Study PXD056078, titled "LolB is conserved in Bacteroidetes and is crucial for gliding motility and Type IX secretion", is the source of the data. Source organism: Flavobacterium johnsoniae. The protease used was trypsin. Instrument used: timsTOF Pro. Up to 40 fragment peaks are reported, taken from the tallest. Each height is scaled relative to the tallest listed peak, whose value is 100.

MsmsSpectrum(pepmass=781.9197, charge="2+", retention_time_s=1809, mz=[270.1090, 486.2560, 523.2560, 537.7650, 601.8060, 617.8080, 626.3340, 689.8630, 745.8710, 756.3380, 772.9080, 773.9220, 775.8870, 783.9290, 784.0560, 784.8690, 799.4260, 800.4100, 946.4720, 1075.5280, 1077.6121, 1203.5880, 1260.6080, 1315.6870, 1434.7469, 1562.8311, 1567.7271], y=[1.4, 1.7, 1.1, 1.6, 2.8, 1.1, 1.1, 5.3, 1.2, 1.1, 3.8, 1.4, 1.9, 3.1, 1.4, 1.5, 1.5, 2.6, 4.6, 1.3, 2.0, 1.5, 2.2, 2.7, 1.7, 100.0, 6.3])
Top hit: KGHYAELFQQITK
ID confidence: good, 90%
Close rivals: none
Mods: none; Calculated monoisotopic mass: 1561.8253 Da; Explained intensity: 14%; Precursor neutral mass: 1561.825 Da
Peaks accounted for:
- b4, 486.2560
- b9++, 537.7650
- b10++, 601.8060
- prec-H2O++, 772.9080
- b7, 799.4260
- b8, 946.4720
- y9, 1077.6121
- b11, 1315.6870
- y12, 1434.7469